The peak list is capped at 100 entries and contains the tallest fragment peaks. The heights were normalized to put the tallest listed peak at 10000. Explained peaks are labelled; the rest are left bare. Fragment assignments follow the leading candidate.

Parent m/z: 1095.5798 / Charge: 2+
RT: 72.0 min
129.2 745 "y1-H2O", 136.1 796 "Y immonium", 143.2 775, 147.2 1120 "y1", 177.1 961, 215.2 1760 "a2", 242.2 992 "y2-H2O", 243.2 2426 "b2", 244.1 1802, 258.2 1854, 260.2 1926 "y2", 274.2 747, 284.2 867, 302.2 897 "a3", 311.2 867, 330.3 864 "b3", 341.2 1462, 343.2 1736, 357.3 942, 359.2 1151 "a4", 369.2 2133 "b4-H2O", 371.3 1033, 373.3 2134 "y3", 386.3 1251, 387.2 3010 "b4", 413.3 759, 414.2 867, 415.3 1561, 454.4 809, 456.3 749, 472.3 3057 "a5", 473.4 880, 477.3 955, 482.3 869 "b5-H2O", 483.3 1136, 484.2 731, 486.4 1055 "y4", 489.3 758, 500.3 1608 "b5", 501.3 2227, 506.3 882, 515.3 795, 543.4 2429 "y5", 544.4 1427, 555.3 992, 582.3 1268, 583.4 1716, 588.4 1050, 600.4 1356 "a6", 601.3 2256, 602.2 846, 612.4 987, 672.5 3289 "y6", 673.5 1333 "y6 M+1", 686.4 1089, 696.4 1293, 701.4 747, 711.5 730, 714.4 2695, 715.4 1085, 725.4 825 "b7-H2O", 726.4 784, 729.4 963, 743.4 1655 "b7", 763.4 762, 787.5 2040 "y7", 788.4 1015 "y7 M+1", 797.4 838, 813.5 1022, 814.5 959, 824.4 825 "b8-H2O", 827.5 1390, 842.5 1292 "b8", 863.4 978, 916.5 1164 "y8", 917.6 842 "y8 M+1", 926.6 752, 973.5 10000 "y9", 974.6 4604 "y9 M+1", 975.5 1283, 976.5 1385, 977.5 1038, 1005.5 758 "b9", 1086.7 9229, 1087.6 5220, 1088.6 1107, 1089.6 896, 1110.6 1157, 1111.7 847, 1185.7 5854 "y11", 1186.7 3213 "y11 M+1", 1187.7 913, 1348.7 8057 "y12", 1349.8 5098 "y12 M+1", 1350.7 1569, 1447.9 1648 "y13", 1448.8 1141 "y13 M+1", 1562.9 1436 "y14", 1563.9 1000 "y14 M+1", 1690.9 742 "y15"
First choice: LESGIQDVYVLGEDEGLILK
Probability: 99%
Chemical formula: C98H160N22O34 | Calculated monoisotopic mass: 2189.1467 Da | Explained intensity: 53% | Bond coverage: 17 of 19 | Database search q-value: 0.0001 | Measured neutral mass: 2189.145 Da | Residues whose order the peaks leave open: L1-E2, V10-L11

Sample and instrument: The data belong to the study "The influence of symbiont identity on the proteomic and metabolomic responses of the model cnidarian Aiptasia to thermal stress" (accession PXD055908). Material from Exaiptasia diaphana was analysed. Sample conditions: material: host tissue fraction (symbionts removed). Proteins were subjected to digestion with trypsin. Instrument: Orbitrap Fusion Lumos (fragmentation by HCD). Low-resolution MS/MS; allow 0.5 m/z on fragment masses.